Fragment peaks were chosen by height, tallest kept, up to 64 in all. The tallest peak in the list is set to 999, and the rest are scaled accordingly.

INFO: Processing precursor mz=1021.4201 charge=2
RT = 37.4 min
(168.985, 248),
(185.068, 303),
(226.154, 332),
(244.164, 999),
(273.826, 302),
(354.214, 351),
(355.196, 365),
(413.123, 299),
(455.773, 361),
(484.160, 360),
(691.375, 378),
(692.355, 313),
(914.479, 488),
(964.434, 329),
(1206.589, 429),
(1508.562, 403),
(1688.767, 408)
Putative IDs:
1) AC(cam)HDQETC(cam)SFDGVYQPK [weak]
Labelled peaks:
* 226.15 = y2-H2O
* 244.16 = y2
* 354.21 = y3-H2O
* 355.20 = y3-NH3
* 413.12 = int C(cam)HD
* 484.16 = b4
* 691.38 = y6

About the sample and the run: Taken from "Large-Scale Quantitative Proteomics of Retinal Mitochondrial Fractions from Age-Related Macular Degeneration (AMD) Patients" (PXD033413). The sample is from Homo sapiens. Sample conditions: material: retinal pigment epithelium, organelle-enriched fraction; clinical group: early AMD (Minnesota Grading System stage 2). The protein sample was treated with trypsin for digestion. The data come from Orbitrap Fusion Lumos.